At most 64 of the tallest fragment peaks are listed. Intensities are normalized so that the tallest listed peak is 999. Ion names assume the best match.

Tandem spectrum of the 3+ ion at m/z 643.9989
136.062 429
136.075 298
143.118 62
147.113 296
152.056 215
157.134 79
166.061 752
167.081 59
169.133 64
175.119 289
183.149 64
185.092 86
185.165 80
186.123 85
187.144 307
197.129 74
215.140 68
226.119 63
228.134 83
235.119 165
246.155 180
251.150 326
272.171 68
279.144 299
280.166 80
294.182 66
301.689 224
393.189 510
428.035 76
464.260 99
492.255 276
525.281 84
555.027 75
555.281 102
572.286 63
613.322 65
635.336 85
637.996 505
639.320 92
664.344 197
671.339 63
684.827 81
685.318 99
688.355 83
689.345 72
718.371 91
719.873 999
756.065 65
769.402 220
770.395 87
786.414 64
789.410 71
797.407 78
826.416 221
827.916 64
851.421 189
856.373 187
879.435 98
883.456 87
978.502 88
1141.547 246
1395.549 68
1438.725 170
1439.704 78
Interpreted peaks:
* 136.08 = immonium Y
* 147.11 = y1
* 166.06 = b1
* 167.08 = PS-H2O internal
* 169.13 = VP-CO internal
* 185.09 = PS internal
* 197.13 = VP internal
* 228.13 = LN internal
* 251.15 = a2
* 279.14 = b2
* 294.18 = y2
* 393.19 = b3
* 464.26 = a4
* 492.26 = b4
* 572.29 = b5-NH3
* 638.00 = prec-H2O(3+)
* 671.34 = y12(2+)
* 689.35 = PSIYVE internal
* 719.87 = y13(2+)
* 769.40 = y14(2+)
* 789.41 = b7
* 826.42 = y15(2+)
* 879.44 = y8
* 978.50 = y9
* 1141.55 = y10
* 1438.73 = y13
Putative peptide: [+27.9949]-HLNVPSIYVEREGGGFK
Confidence: very likely
Mods: formylation on the N-terminus
Formula: C87H132N24O26
Calculated mass: 1928.9745 Da
Precursor mass error: +0.2 ppm
Matched intensity: 57%
Cleavages seen: 10 of 16
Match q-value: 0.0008
Protein match: Orotate phosphoribosyltransferase (pyrE, B8H621)
Species: Caulobacter vibrioides
Precursor neutral mass: 1928.975 Da
Order not shown by the fragments: S6-I7, E10-G15

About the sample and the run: The sample is from Caulobacter vibrioides NA1000. Protein digestion was performed with trypsin. The measurements used Q Exactive as the mass spectrometer and HCD for fragmentation.